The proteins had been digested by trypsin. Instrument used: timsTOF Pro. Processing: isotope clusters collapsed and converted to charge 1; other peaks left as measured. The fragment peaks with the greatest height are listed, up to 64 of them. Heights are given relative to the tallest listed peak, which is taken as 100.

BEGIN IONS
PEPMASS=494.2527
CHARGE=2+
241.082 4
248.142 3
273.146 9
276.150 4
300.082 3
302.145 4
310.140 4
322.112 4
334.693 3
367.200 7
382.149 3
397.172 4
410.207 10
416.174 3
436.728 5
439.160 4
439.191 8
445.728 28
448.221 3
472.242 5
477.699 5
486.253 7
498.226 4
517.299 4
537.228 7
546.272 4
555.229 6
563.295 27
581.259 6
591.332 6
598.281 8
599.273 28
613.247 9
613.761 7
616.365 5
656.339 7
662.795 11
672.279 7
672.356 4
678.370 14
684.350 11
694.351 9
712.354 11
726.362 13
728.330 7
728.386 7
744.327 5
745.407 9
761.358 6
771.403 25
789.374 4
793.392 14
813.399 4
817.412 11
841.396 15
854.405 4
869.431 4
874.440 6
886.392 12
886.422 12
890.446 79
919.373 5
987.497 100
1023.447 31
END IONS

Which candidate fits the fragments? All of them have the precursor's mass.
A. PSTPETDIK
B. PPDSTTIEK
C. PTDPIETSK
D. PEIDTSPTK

B
Matched b and y ions by option: 3 for A, 12 for B, 3 for C and 3 for D.

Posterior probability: 99%
Interpreted peaks: 987.50 -> precursor | 890.45 -> y8 | 599.27 -> b6 | 445.73 -> y8²⁺ | 841.40 -> b8 | 678.37 -> y6 | 793.39 -> y7 | 712.35 -> b7 | 694.35 -> b7-H2O | 581.26 -> b6-H2O | 591.33 -> y5 | 436.73 -> y8-H2O²⁺ | 498.23 -> b5 | 397.17 -> b4 | 276.15 -> y2 | 310.14 -> b3 | 813.40 -> a8